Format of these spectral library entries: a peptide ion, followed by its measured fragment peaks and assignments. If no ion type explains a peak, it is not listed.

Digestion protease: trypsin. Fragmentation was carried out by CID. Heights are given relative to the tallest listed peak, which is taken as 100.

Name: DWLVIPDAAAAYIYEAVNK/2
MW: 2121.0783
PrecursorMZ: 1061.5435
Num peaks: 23
86.097 7 Imm-L/I
213.159 9 LV internal
261.155 7 y2
274.120 7 a2
284.103 4 b2-H2O
302.112 33 b2
360.218 5 y3
415.196 77 b3
431.266 4 y4
486.270 7 a4
514.263 100 b4
627.349 39 b5
723.367 9 y6
748.371 5 y14++
836.448 5 y7
1070.550 4 y9
1123.580 3 b11
1141.582 5 y10
1212.612 3 y11
1283.672 3 y12
1495.734 57 y14
1496.737 59 y14 isotope
1608.819 10 y15
Match confidence: very strong

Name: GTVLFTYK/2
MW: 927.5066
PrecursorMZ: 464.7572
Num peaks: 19
72.080 100 Imm-V
120.078 7 Imm-F
130.084 9 y1-NH3
131.080 50 a2
141.064 11 b2-H2O
147.113 15 y1
159.077 65 b2
173.130 12 TV-CO internal
201.121 11 TV internal
240.132 96 b3-H2O
258.146 34 b3
310.174 22 y2
371.230 11 b4
411.216 22 y3
436.242 3 y7++
455.753 45 parent-H2O++
558.290 91 y4
671.373 33 y5
770.434 33 y6
Match confidence: very strong